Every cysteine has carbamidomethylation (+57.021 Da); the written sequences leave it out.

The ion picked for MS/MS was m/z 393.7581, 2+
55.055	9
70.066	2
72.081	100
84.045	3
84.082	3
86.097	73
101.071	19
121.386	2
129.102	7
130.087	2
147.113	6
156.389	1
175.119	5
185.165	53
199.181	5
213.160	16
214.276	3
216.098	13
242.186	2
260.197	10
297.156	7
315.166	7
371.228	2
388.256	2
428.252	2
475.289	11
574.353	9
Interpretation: VLVSQLK (99%)
PTMs: none; Elemental formula: C36H67N9O10; Calculated monoisotopic mass: 785.5011 Da; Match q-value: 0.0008; Order taken from the database: V1-L2
Labelled peaks:
  72.081 immonium V
  84.045 immonium Q-NH3
  84.082 immonium K-NH3
  86.097 immonium L/I
  101.071 immonium Q
  129.102 y1-H2O
  130.087 y1-NH3
  147.113 y1
  185.165 a2
  213.160 b2
  216.098 internal-SQ
  242.186 y2-H2O
  260.197 y2
  297.156 internal-VSQ-H2O
  315.166 internal-VSQ
  371.228 y3-NH3
  388.256 y3
  428.252 internal-LVSQ
  475.289 y4
  574.353 y5

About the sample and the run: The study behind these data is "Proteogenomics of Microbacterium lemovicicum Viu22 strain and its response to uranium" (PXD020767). Source species: Microbacterium sp. LEw-1055. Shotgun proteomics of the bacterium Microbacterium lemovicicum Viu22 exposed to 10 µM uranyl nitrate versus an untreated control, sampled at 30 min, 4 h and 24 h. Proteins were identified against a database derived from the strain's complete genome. Experimental condition: strain: Viu22. Digested with trypsin. Acquisition was done on Q Exactive HF.